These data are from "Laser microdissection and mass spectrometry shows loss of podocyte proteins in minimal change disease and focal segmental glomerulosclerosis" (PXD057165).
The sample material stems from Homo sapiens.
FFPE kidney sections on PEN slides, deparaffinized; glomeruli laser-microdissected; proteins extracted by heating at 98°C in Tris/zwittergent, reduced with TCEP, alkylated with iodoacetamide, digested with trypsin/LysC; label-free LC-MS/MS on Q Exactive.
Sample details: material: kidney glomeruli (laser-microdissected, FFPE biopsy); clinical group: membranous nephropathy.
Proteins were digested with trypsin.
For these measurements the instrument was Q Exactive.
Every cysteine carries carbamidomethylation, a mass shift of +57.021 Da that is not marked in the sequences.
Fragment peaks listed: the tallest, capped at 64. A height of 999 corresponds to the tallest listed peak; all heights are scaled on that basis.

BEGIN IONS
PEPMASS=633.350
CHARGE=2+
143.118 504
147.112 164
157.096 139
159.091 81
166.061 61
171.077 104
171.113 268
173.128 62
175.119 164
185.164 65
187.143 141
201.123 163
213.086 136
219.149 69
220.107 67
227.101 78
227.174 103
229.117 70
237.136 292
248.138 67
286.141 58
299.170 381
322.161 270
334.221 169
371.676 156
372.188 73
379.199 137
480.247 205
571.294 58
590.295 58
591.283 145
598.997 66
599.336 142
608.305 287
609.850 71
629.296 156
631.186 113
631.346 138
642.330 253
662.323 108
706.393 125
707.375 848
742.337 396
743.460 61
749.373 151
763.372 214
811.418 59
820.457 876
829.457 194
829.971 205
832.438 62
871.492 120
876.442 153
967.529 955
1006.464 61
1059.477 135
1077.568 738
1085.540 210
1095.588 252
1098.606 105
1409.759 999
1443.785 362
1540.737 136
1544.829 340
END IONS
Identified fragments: 143.118: a2 | 147.112: y1 | 171.113: b2 | 299.170: b3 | 379.199: y3 | 480.247: y4 | 590.295: y5-H2O | 591.283: y5-NH3 | 608.305: y5 | 707.375: y6 | 820.457: y7 | 967.529: y8 | 1077.568: y9-H2O | 1095.588: y9
Ranked matches:
1. AVQFLVQTTMK: 99%
Bond coverage: 8 of 10
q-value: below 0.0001
Protein's organism: Homo sapiens
Order taken from the database: A1-V2, T9-M10